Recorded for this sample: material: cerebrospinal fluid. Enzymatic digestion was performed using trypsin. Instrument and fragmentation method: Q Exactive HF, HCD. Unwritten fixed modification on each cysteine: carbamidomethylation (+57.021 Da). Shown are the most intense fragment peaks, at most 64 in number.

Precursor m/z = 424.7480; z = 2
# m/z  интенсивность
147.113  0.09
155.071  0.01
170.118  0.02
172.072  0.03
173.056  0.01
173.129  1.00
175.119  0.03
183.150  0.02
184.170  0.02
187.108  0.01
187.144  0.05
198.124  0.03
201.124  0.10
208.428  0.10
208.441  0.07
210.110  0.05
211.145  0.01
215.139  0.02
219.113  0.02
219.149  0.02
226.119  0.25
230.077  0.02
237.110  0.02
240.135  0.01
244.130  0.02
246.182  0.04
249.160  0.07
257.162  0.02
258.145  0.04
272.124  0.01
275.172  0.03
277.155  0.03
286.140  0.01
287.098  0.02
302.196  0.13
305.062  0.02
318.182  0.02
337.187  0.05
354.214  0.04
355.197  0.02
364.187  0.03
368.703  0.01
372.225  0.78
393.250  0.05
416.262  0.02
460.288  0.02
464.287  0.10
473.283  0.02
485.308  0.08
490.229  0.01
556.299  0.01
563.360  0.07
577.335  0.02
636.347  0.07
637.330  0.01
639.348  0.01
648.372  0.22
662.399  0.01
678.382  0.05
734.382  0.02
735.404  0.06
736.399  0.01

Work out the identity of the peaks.
147.113 → y1+
275.172 → y2+
372.225 → y3+
485.308 → y4+
648.372 → y5+
201.124 → b2+
364.187 → b3+
257.162 → y2-H2O+
258.145 → y2-NH3+
354.214 → y3-H2O+
355.197 → y3-NH3+
173.129 → a2+
183.150 → int(LP-CO)
198.124 → int(PQ-CO)
211.145 → int(LP)
226.119 → int(PQ)
249.160 → int(IY-CO)
277.155 → int(IY)

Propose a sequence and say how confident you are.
{"SIYLPQK": "98%"}